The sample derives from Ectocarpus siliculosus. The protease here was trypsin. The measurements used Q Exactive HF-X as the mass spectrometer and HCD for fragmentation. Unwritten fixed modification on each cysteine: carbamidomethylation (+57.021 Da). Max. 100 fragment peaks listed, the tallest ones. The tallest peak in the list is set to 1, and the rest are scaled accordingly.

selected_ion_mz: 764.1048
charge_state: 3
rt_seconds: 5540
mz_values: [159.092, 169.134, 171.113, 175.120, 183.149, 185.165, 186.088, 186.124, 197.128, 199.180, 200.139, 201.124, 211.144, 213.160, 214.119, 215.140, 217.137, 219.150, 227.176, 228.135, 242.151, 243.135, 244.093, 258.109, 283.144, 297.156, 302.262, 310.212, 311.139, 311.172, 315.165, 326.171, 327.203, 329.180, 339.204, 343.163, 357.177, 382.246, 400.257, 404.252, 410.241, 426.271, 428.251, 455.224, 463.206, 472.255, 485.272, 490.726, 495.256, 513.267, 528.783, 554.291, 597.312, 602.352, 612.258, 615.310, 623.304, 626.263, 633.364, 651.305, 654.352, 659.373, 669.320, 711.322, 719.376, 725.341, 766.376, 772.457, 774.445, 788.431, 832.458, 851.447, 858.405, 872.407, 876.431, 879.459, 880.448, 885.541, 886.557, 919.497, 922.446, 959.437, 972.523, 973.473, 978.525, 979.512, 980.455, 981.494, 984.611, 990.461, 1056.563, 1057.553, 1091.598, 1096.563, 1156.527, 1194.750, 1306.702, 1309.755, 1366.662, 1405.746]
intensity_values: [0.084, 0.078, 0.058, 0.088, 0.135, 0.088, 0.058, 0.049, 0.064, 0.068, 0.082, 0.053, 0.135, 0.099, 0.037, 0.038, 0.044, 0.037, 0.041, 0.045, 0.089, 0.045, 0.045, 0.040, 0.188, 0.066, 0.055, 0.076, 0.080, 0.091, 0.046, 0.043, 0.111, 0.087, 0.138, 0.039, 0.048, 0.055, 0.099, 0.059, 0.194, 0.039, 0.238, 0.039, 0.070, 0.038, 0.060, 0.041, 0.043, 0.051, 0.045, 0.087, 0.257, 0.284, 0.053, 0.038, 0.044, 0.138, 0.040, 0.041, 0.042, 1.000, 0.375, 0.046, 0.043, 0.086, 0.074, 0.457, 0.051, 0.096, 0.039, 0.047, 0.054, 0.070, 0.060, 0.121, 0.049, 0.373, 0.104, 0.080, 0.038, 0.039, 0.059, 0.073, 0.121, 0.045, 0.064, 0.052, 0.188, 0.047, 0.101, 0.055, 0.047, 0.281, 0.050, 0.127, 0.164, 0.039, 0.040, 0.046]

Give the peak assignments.
y4 at 404.252, y6 at 602.352, y7 at 659.373, y8 at 772.457, y9 at 885.541, y10 at 984.611, y12 at 1194.750, b2 at 171.113, b3 at 242.151, b4 at 329.180, b5 at 428.251, b12 at 1096.563, b14 at 1306.702, b4-H2O at 311.172, b5-H2O at 410.241, a5 at 400.257, int PLV at 310.212, int GASV at 315.165, int DPL at 326.171, int GPTS at 343.163, int PVSGN at 455.224, int PVSGNV at 554.291

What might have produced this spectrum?
LGASVPVSGNVDPLVLLGPTSGIK - 0.99

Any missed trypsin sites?
None present.